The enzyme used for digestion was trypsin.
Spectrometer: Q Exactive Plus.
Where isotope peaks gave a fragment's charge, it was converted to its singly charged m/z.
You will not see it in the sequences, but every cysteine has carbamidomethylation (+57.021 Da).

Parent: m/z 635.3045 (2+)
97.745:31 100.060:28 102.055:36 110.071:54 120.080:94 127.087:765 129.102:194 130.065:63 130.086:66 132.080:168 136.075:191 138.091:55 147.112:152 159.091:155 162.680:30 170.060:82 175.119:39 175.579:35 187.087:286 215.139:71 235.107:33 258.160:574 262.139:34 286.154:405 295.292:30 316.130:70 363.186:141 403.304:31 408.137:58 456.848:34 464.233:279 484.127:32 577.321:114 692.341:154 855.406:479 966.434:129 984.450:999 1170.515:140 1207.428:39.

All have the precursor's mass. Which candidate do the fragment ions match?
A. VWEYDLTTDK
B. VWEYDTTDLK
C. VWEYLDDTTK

Option A, VWEYDLTTDK. How many b and y ions does each candidate match? 10 for A, 7 for B and 7 for C.

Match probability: 99%
Fragment assignments: y8 (984.450), a2 (258.160), y7 (855.406), b2 (286.154), y4 (464.233), y1-H2O (129.102), Y immonium (136.075), W immonium (159.091), y6 (692.341), y1 (147.112), y3 (363.186), y9 (1170.515), y8-H2O (966.434), y5 (577.321), internal-LT (215.139), internal-WE (316.130), y1-NH3 (130.086), internal-EYD (408.137), E immonium (102.055), y2 (262.139)